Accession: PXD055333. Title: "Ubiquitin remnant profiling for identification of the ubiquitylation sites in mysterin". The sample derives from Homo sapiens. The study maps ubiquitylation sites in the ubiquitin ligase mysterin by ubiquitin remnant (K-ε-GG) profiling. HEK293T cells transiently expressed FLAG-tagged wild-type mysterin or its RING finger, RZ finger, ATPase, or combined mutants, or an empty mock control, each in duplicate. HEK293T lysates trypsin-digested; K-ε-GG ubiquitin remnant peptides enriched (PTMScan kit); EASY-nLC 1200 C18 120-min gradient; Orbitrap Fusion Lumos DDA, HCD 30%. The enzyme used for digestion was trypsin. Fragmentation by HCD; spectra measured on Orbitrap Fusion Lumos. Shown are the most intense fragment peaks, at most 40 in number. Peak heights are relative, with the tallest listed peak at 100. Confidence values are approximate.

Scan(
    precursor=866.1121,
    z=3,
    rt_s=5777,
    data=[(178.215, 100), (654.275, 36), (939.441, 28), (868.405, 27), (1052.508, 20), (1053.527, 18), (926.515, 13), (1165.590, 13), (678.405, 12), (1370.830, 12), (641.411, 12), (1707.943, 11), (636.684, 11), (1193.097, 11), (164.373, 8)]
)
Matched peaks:
mz,ion
654.28,y5
868.41,y7
939.44,y8
1052.51,y9
1165.59,y10
926.52,b8
Putative peptide: LAK[GG]TQGNVFATDAILATLMSC[Carbamidomethyl]TR
Confidence: good, 90%
Modified residues: a diglycine remnant of ubiquitin on K3 and carbamidomethylation on C21
Mass error: -0.2 ppm
Bond coverage: 6 of 22
Residues the ladder does not order: L1-V8, F9-A13, T17-L18, M19-R23